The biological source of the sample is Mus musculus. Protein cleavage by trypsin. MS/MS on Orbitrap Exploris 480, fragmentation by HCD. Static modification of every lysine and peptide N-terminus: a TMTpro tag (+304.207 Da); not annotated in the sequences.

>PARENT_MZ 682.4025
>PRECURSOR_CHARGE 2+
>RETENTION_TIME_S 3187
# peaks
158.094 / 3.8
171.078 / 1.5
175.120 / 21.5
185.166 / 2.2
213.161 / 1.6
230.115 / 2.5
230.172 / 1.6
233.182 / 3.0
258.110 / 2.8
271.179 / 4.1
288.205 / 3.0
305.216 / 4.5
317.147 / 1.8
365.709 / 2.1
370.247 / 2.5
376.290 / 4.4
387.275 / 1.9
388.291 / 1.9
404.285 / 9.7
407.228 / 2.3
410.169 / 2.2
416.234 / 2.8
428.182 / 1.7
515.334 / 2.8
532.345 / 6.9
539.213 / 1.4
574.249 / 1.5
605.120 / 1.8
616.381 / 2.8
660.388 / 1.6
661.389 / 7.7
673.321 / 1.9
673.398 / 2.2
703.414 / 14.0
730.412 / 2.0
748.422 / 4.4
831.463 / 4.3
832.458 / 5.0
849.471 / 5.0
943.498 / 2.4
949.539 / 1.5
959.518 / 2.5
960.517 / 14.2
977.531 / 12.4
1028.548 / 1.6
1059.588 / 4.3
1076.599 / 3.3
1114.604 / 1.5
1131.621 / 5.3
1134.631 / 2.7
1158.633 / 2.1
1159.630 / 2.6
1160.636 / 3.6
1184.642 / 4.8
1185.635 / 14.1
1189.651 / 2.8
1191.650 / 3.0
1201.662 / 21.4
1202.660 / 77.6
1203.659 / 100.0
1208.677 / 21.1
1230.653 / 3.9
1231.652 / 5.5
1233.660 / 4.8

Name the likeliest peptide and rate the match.
VQESTQVLR
ID confidence: 0.99
Not ruled out: none close

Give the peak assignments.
{"175.120": "y1", "960.517": "y8", "703.414": "y6", "977.531": "b6", "404.285": "b1", "661.389": "b3", "532.345": "b2", "832.458": "y7", "849.471": "b5", "305.216": "tag ion", "376.290": "a1", "748.422": "b4", "831.463": "b5-H2O", "271.179": "y2-NH3", "158.094": "y1-NH3", "1076.599": "b7", "288.205": "y2", "616.381": "y5", "515.334": "y4", "959.518": "b6-H2O", "370.247": "y3-NH3", "943.498": "y8-NH3", "673.398": "precursor-H2O++", "730.412": "b4-H2O", "387.275": "y3", "317.147": "internal STQ", "949.539": "a6"}

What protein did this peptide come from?
Formin-like protein 2 (Fmnl2, A2APV2), residues 100 to 108 (other genes whose proteins hold it: 1).